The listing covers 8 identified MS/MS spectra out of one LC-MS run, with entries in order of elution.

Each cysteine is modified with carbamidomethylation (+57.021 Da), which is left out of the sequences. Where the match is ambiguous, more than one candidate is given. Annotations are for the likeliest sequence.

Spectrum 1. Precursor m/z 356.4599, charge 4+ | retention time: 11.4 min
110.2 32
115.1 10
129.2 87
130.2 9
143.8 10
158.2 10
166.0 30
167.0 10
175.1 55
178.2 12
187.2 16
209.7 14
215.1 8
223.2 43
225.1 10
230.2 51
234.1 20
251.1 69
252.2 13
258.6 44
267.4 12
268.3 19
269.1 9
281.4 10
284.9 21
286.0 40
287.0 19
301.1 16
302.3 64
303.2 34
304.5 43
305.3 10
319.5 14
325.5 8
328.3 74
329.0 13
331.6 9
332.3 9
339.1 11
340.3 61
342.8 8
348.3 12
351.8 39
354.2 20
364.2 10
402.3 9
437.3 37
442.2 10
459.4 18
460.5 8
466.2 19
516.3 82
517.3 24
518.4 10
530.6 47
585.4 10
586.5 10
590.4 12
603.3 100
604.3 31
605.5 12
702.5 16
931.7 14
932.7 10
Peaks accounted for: [(175.1, "y1"), (303.2, "y2"), (402.3, "y3"), (459.4, "y4"), (230.2, "y4 2+"), (516.3, "y5"), (258.6, "y5 2+"), (603.3, "y6"), (302.3, "y6 2+"), (702.5, "y7"), (351.8, "y7 2+"), (466.2, "y10 2+"), (530.6, "y11 2+"), (251.1, "b2"), (364.2, "b3"), (223.2, "a2"), (110.2, "immonium H"), (517.3, "y5 13C"), (604.3, "y6 13C")]
Possible peptides:
  IHLKGGDVSGGVKR - 0.99

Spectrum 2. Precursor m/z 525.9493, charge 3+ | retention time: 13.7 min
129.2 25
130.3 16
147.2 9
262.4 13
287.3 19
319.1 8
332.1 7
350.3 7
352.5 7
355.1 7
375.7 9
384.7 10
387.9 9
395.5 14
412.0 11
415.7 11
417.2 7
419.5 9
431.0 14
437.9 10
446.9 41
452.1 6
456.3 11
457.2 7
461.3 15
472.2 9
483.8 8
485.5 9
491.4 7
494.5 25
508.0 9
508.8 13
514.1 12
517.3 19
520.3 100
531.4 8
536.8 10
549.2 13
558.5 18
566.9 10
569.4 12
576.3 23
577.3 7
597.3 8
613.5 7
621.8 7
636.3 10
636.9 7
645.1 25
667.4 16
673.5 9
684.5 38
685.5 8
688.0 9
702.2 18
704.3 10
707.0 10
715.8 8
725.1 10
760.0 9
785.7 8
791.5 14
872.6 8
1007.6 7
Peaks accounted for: [(147.2, "y1"), (332.1, "y3"), (461.3, "y4"), (576.3, "y5"), (704.3, "y6"), (791.5, "y7"), (446.9, "y8 2+"), (1007.6, "y9"), (456.3, "b4"), (569.4, "b5"), (684.5, "b6"), (872.6, "b8"), (558.5, "b10 2+"), (437.9, "y8-H2O 2+"), (520.3, "prec-H2O 3+"), (577.3, "y5 13C"), (685.5, "b6 13C")]
Possible peptides:
  RVVTIDTSKDENAK - 0.99

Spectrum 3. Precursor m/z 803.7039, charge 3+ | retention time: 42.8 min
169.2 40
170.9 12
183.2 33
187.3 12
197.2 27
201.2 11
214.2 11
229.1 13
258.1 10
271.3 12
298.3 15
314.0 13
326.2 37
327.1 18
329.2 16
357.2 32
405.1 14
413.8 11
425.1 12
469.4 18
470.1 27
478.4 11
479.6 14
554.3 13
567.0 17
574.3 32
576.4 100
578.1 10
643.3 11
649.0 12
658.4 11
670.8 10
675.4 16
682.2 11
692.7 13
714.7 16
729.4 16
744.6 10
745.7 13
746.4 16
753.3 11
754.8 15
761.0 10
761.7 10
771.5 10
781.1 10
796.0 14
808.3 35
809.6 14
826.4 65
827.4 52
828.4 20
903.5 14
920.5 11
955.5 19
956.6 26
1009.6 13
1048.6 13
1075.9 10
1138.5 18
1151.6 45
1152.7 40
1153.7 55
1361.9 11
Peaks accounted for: [(214.2, "y3 2+"), (658.4, "y5"), (729.4, "y6"), (826.4, "y7"), (413.8, "y7 2+"), (955.5, "y8"), (478.4, "y8 2+"), (1151.6, "y10"), (576.4, "y10 2+"), (1361.9, "y12"), (1075.9, "y21 2+"), (1048.6, "b11"), (956.6, "b19 2+"), (329.2, "b3-H2O"), (675.4, "b7-NH3"), (1152.7, "y10 13C")]
Possible peptides:
  MQSSGNSAGVEPIPVEPACAHDR - 0.90

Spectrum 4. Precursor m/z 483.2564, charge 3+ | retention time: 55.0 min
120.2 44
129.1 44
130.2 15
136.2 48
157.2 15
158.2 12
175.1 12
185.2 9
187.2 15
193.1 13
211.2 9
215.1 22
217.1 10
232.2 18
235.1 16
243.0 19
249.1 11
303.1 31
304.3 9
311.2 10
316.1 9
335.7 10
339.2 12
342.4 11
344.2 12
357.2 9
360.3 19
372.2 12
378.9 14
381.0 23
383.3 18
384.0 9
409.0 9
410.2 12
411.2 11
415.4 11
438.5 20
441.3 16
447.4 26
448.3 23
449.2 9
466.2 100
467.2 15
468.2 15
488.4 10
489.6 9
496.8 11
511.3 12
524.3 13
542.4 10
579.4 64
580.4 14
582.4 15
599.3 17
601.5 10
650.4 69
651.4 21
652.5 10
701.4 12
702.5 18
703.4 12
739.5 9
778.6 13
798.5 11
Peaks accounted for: [(175.1, "y1"), (232.2, "y2"), (303.1, "y3"), (466.2, "y4"), (579.4, "y5"), (650.4, "y6"), (243.0, "b2"), (372.2, "b3"), (542.4, "b5"), (599.3, "b6"), (335.7, "b7 2+"), (215.1, "a2 or y2-NH3"), (136.2, "immonium Y"), (467.2, "y4 13C"), (580.4, "y5 13C"), (651.4, "y6 13C")]
Possible peptides:
  IEEGLGAQALYAGR - 0.99

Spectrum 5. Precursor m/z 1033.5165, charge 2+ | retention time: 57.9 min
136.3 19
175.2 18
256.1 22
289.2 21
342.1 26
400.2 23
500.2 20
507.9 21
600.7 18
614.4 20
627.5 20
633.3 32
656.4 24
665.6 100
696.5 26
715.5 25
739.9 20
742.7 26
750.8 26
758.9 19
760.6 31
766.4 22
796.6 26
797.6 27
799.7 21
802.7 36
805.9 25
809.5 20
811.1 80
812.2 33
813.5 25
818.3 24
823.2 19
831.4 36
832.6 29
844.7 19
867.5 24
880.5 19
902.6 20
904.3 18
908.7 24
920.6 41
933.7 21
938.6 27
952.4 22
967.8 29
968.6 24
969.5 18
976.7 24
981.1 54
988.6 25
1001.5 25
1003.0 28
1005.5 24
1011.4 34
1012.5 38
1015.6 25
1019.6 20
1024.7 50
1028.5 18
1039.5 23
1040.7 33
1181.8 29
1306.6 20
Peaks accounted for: [(175.2, "y1"), (289.2, "y2"), (760.6, "y7"), (831.4, "y8"), (1039.5, "y10"), (1181.8, "y12"), (1024.7, "prec-H2O 2+")]
Possible peptides:
  SAEATGALALAAAHAGGEIDNR - 0.90

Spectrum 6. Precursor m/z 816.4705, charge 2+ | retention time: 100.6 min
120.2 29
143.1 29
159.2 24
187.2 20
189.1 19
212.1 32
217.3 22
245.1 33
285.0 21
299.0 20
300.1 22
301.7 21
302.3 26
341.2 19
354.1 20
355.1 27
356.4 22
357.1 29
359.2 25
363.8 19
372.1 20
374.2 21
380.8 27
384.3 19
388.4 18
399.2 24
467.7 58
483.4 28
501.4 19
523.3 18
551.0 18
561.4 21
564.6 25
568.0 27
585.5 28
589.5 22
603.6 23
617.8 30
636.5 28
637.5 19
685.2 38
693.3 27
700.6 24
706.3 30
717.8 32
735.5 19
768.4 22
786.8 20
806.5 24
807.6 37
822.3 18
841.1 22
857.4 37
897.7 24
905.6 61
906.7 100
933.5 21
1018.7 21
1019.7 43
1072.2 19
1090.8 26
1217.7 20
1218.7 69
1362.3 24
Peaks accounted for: [(636.5, "y6"), (735.5, "y7"), (806.5, "y8"), (905.6, "y9"), (1018.7, "y10"), (1217.7, "y13"), (245.1, "b2"), (302.3, "b3"), (897.7, "b10"), (561.4, "y5-H2O"), (217.3, "a2"), (807.6, "prec-H2O 2+")]
Possible peptides:
  MLGIGAAIVAVGALGYR - 0.99

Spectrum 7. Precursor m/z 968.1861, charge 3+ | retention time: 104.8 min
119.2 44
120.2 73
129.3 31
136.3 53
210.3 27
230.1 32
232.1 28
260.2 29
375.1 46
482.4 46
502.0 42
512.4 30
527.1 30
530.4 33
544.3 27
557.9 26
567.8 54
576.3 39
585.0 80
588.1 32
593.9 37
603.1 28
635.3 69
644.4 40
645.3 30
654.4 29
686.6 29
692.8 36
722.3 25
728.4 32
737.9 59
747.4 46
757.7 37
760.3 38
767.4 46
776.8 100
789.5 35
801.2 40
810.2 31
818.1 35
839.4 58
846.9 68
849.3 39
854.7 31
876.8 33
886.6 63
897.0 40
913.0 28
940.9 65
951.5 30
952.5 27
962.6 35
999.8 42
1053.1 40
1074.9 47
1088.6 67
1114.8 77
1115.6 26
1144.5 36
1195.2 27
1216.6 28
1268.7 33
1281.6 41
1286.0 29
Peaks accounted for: [(644.4, "y6"), (757.7, "y7"), (886.6, "y8"), (999.8, "y9"), (1268.7, "y12"), (728.4, "y14 2+"), (776.8, "y15 2+"), (951.5, "y18 2+"), (1195.2, "y22 2+"), (839.4, "b7"), (502.0, "b8 2+"), (603.1, "b10 2+"), (818.1, "b14 2+"), (962.6, "prec-H2O 3+"), (120.2, "immonium F"), (136.3, "immonium Y")]
Possible peptides:
  MERPLLVYTTFPDAPTALEIGEALVR - 0.90

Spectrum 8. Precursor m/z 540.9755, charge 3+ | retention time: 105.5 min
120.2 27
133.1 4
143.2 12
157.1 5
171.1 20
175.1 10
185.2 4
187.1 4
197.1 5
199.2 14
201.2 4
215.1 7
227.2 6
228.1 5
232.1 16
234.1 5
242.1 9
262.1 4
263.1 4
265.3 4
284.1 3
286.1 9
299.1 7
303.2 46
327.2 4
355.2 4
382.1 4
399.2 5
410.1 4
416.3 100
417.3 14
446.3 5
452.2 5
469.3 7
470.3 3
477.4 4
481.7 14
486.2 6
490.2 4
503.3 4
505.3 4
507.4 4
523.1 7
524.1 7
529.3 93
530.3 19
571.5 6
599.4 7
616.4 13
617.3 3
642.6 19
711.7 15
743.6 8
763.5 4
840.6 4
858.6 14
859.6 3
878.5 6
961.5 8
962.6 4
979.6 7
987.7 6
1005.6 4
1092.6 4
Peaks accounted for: [(175.1, "y1"), (232.1, "y2"), (303.2, "y3"), (416.3, "y4"), (529.3, "y5"), (265.3, "y5 2+"), (642.6, "y6"), (743.6, "y7"), (858.6, "y8"), (1005.6, "y9"), (503.3, "y9 2+"), (171.1, "b2"), (242.1, "b3"), (355.2, "b4"), (469.3, "b5"), (616.4, "b6"), (763.5, "b7"), (878.5, "b8"), (979.6, "b9"), (1092.6, "b10"), (157.1, "y1-H2O"), (215.1, "y2-NH3"), (286.1, "y3-NH3"), (399.2, "y4-NH3"), (599.4, "b6-NH3"), (961.5, "b9-H2O"), (143.2, "a2"), (327.2, "a4"), (481.7, "b9-H2O 2+ or b9-NH3 2+"), (120.2, "immonium F"), (417.3, "y4 13C"), (530.3, "y5 13C"), (617.3, "b6 13C"), (859.6, "y8 13C"), (962.6, "b9-H2O 13C")]
Possible peptides:
  VAALNFFDTLIIAGR - 0.99

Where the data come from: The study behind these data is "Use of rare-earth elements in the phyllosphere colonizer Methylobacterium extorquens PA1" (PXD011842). Organism: Methylorubrum extorquens PA1. Sample details: strain: PA1; material: bacterial cells. The proteins were cleaved with trypsin. Spectra were acquired by HCD fragmentation; the instrument was Orbitrap Fusion. Fragment tolerance: 0.5 m/z.